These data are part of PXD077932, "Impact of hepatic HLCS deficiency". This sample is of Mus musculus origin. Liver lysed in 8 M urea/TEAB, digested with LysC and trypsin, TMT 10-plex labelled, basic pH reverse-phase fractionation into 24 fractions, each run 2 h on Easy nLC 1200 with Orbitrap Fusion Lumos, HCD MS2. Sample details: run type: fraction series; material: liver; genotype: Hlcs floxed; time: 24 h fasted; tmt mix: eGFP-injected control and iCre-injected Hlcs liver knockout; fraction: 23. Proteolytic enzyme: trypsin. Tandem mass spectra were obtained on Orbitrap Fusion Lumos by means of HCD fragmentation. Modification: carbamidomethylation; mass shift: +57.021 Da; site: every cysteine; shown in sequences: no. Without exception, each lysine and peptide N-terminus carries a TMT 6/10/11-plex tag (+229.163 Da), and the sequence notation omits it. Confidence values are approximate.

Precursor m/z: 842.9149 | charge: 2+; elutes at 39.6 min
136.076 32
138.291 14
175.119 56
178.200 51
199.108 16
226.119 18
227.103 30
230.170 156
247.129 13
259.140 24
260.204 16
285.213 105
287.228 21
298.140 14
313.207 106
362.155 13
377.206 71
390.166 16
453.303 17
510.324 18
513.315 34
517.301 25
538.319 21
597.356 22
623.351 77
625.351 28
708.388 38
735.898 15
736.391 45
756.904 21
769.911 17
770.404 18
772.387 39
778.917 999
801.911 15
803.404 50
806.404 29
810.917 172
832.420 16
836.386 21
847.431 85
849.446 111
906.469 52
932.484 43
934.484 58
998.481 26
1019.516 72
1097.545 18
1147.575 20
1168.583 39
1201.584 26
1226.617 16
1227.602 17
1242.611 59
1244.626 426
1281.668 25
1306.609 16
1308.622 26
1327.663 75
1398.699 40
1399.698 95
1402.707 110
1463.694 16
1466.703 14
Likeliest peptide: M[Oxidation]PQSM[Oxidation]PEYALTR (fairly confident, 90%)
Molecular formula: C69[13C]4H118N17[15N]O23S2; Monoisotopic mass: 1683.8163 Da; Intensity explained: 36%; Backbone bonds with an ion: 4 of 11; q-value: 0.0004; From protein: Lon protease homolog 2, peroxisomal (Lonp2, Q9DBN5); Organism: Mus musculus; Precursor neutral mass: 1683.815 Da
Fragment annotation: 175.12 = y1, 623.35 = y5, 849.45 = y7, 1308.62 = y11, 377.21 = b1, 836.39 = b5, 259.14 = y2-NH3, 832.42 = y7-NH3, 932.48 = y8-CH4SO, 1019.52 = y9-CH4SO, 1147.58 = y10-CH4SO, 1244.63 = y11-CH4SO, 538.32 = b3-CH4SO, 625.35 = b4-CH4SO, 772.39 = b5-CH4SO, 998.48 = b7-CH4SO, 810.92 = precursor-CH4SO++, 136.08 = Y immonium, 230.17 = whole tag